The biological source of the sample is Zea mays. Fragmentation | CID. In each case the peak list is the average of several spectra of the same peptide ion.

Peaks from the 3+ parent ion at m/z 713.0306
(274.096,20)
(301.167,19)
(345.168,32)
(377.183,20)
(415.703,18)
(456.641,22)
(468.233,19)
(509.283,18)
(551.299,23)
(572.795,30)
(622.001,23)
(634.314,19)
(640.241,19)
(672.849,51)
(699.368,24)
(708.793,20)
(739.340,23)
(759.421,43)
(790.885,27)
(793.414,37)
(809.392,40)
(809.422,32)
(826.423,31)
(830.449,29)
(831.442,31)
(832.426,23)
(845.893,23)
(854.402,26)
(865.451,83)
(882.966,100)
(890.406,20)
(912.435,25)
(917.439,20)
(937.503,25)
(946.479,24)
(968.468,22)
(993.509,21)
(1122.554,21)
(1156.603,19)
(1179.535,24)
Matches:
  TGDVLAHVAEADQADVDLAVK (prob. 99%)
PTMs: none
Formula: C91H149N25O34
Theoretical neutral mass: 2136.0699 Da
Backbone bonds with an ion: 11 of 20
Stretches of unproven order: T1-D3, H7-V8, A9-E10, A11-D12, D15-D17, L18-A19, V20-K21
Marked peaks:
274.10,b(3)
468.23,b(5)-H2O
572.80,y(11) 2+
622.00,y(18) 3+
672.85,y(13) 2+
759.42,y(7)
790.89,y(15) 2+
793.41,b(8)
826.42,y(16) 2+
830.45,y(8)
845.89,b(17)-NH3 2+
854.40,b(17) 2+
882.97,y(17) 2+
946.48,b(19) 2+
993.51,b(10)
1179.54,b(12)